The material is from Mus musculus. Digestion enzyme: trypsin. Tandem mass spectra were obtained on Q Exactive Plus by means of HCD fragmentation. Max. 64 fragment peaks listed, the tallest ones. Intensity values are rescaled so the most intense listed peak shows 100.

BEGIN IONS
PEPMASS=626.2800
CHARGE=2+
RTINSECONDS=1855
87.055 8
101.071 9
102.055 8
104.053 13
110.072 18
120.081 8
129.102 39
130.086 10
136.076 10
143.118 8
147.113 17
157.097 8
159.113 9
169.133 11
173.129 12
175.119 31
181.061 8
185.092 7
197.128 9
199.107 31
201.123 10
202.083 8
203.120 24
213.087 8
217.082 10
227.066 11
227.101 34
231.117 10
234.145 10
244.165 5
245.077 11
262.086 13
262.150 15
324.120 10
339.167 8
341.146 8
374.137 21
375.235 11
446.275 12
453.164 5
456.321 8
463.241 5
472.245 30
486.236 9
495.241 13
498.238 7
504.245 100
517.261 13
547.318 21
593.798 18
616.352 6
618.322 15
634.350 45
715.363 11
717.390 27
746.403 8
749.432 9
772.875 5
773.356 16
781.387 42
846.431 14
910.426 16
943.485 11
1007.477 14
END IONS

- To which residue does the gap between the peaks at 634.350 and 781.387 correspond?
  Peak-to-peak difference 147.037; matches methionine (M) with oxidation, residue mass 147.035.

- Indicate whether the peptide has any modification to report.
  Yes, the peptide bears oxidation on M5.

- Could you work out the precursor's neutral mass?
  1250.545 Da, obtained as 2 × (m/z − 1.00728).

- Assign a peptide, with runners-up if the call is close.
  EDPEM(ox)STALSR (prob. 0.99)

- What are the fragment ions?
  y9^2+ = 504.25; y6 = 634.35; y7 = 781.39; PE internal = 227.10; y1 = 175.12; PE-CO internal = 199.11; y9-CH4SO^2+ = 472.25; y7-CH4SO = 717.39; y5 = 547.32; PEM(ox) internal = 374.14; y8 = 910.43; y2 = 262.15; y8-CH4SO = 846.43; y9 = 1007.48; imm M = 104.05; y9-H2O^2+ = 495.24; LS-CO internal = 173.13; y4 = 446.28; y9-CH4SO = 943.49; y3 = 375.24; b2 = 245.08; b2-H2O = 227.07; a2 = 217.08; b3-H2O = 324.12; LS internal = 201.12; a1 = 102.06; DP internal = 213.09; DP-CO internal = 185.09; b4-H2O = 453.16

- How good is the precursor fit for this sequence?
  Error +0.5 ppm vs. calculated m/z 626.2797.

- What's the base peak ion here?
  At m/z 504.245: y9^2+, corresponding to the last 9 residues (PEMSTALSR), charge 2+.

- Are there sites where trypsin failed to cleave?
  None present.

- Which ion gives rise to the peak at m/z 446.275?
  What appears at m/z 446.275 is y4, namely the last 4 residues (ALSR), charge 1+.